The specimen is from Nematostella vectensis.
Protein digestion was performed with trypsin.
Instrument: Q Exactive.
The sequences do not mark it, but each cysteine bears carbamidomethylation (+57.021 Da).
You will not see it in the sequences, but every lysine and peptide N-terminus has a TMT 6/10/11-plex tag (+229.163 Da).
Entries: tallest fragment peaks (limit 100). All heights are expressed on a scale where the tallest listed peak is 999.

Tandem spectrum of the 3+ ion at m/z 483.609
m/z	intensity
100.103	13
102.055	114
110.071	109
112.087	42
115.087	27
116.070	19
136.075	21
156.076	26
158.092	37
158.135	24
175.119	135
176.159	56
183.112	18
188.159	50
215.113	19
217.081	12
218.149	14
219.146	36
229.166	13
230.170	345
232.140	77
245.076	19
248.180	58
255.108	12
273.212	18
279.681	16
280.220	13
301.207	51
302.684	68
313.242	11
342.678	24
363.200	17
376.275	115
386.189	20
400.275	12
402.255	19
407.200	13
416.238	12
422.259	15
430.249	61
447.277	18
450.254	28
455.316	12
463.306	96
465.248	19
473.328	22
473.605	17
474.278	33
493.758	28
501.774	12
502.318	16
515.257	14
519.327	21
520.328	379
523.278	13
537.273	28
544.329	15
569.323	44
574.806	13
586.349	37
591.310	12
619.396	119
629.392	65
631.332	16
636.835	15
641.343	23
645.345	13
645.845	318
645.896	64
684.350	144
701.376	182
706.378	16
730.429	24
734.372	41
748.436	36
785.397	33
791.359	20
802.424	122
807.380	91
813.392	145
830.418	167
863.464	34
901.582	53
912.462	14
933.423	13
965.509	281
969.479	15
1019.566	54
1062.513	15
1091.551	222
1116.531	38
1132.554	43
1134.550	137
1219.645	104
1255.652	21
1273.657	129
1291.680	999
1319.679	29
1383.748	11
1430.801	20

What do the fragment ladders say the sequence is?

Precursor m/z 483.609, charge 3+, neutral mass 1447.805 Da.

The y ions, taken from the C-terminus, build up from water plus a proton (19.018):
y1 376.275: +357.257 = K(+229.16)
y2 463.306: +87.031 = S
y3 520.328: +57.022 = G
y4 619.396: +99.068 = V
y5 748.436: +129.040 = E
y6 863.464: +115.028 = D
y7 1019.566: +156.102 = R
From the final y ion to the full peptide (MH+): 429.25 = possibly A + E, after taking off the terminal +229.16 (order not shown)

b fragments, read from the N-terminus, starting with one proton (1.007):
b1 301.207: +300.200 = A with the terminal +229.16
b2 430.249: +129.042 = E
b3 586.349: +156.100 = R
b4 701.376: +115.027 = D
b5 830.418: +129.042 = E

We match the spectrum to AERDEVGSK, calculated mass 1447.804 Da.

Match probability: 0.99
Fragment annotation: {"y3": 520.328, "tag ion": 230.170, "b4": 701.376, "b5": 830.418, "b5-17": 813.392, "b4-17": 684.350, "a5": 802.424, "y4": 619.396, "y1": 376.275, "immonium E": 102.055, "y2": 463.306, "b2": 430.249, "y7": 1019.566, "b1": 301.207, "b3-17": 569.323, "immonium R-17": 112.087, "b3": 586.349, "y5": 748.436, "y6": 863.464, "b8^2": 537.273, "b7^2": 493.758, "b4-17^2": 342.678, "y5-18": 730.429, "a2": 402.255, "b6^2": 465.248, "a1": 273.212, "y3-18": 502.318, "b7-17": 969.479, "b6-17": 912.462, "y8^2": 574.806, "b5-17^2": 407.200, "y7-17^2": 501.774}